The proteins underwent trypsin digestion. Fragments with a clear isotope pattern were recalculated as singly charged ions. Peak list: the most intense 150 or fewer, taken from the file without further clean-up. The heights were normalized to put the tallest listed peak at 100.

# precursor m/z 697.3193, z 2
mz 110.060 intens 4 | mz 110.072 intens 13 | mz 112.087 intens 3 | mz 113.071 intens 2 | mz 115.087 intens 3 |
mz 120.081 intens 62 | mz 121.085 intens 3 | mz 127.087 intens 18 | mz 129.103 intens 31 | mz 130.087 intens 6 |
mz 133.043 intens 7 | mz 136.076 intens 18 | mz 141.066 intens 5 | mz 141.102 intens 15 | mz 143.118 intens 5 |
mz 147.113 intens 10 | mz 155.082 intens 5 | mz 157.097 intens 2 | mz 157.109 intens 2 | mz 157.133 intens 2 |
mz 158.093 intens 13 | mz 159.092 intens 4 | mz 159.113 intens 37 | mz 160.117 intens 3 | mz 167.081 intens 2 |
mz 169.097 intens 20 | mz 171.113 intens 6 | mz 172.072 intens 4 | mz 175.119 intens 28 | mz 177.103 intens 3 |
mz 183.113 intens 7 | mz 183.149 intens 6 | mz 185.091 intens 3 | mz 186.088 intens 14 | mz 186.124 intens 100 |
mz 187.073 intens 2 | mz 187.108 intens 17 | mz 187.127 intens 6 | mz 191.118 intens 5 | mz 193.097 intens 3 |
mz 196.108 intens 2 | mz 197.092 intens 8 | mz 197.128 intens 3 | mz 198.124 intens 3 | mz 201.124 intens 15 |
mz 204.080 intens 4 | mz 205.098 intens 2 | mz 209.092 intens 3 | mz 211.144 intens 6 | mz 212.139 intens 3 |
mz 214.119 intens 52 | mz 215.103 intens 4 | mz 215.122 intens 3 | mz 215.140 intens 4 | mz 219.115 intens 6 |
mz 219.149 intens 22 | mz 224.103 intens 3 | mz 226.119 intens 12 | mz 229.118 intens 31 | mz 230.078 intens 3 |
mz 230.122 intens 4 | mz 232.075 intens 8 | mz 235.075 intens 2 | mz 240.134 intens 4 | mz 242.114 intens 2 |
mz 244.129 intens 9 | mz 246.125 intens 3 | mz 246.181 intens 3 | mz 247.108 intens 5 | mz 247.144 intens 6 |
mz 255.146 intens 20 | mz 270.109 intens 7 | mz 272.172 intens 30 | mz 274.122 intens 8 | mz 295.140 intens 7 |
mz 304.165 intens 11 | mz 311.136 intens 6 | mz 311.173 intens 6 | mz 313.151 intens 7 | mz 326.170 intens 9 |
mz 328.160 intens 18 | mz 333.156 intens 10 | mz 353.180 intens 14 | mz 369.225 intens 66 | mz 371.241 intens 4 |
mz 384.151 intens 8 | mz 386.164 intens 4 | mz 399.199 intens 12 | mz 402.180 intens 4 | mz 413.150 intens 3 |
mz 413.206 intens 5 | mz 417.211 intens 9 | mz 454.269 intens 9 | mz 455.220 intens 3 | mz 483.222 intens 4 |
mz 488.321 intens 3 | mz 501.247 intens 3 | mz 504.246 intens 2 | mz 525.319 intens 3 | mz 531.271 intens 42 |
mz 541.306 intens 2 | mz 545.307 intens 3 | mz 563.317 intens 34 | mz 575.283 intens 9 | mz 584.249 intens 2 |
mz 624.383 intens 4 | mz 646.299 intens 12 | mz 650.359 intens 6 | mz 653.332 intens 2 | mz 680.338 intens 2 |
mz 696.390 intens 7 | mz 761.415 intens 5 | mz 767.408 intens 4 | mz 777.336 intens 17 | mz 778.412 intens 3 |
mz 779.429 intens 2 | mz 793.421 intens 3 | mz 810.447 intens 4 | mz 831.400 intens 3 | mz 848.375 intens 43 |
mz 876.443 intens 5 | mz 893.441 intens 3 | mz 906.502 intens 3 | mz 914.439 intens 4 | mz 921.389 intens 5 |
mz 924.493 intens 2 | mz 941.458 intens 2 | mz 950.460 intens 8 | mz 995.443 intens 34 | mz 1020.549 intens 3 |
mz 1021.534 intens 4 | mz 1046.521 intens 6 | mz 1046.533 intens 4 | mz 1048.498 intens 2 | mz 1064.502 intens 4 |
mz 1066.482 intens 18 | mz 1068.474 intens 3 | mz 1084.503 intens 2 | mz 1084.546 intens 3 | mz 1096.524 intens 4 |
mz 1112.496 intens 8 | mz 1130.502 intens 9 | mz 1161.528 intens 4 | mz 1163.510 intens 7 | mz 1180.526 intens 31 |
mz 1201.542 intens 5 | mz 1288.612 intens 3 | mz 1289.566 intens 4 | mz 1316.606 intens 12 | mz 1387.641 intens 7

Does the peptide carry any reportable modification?
Yes, the peptide is modified: carbamidomethylation on C9.

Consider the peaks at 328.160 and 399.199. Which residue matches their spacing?
Gap 71.039: alanine (A), residue mass 71.037.

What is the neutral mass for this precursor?
By the relation M = (m/z − 1.00728) × 2, M is 1392.624 Da.

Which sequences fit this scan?
NVNAFAMDC[Carbamidomethyl]VPR (0.99)

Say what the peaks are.
175.119 y1 +R; 272.172 y2 +P; 371.241 y3 +V; 531.271 y4 +C[Carbamidomethyl]; 646.299 y5 +D; 777.336 y6 +M; 848.375 y7 +A; 995.443 y8 +F; 1066.482 y9 +A; 1180.526 y10 +N; 214.119 b2 +NV; 328.160 b3 +N; 399.199 b4 +A; 157.109 y1-H2O; 158.093 y1-NH3; 255.146 y2-NH3; 196.108 b2-H2O; 197.092 b2-NH3; 311.136 b3-NH3; 186.124 a2; 186.088 internal NA; 191.118 internal AF-CO; 197.128 internal VP; 219.115 internal AF; 333.156 internal NAF; 112.087 immonium R-NH3; 120.081 immonium F; 133.043 immonium C(cam); 121.085 immonium F M+1; 187.127 a2 M+1; 215.122 b2 M+1

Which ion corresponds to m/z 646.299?
m/z 646.299 is identified as y5, representing the last 5 residues (DCVPR), charge 1+.